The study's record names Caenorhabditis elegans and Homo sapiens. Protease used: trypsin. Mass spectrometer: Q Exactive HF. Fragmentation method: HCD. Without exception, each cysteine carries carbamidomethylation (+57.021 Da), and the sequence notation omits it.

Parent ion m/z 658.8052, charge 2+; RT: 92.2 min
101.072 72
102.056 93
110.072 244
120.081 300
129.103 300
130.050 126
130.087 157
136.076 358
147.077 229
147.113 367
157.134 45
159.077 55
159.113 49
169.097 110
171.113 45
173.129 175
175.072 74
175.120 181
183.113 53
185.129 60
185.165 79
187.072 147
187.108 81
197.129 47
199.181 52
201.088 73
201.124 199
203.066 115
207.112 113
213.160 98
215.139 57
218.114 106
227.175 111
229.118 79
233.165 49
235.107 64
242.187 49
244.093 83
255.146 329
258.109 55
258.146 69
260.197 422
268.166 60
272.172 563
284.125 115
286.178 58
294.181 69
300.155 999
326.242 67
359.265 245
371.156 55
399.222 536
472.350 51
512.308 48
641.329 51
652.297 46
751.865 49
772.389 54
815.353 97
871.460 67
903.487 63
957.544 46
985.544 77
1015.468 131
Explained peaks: 147.113 -> y1 | 136.076 -> immonium Y | 129.103 -> y1-H2O | 120.081 -> immonium F | 130.087 -> y1-NH3 | 1015.468 -> y8 | 203.066 -> b2 | 284.125 -> b3-H2O | 815.353 -> y6 | 102.056 -> immonium E | 175.072 -> a2 | 294.181 -> y2 | 371.156 -> b4-H2O | 652.297 -> y5
Peptide candidates:
- DSVSLYNDEFK | 0.99
Modifications: none; Molecular formula: C58H85N13O22; Mass error: +2.0 ppm; Bonds covered: 6 of 10; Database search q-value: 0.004; Source protein: DNA primase large subunit (pri-2, O02334); Protein positions: 76-86; Measured neutral mass: 1315.596 Da; Order taken from the database: D1-S2, S4-L5, N7-E9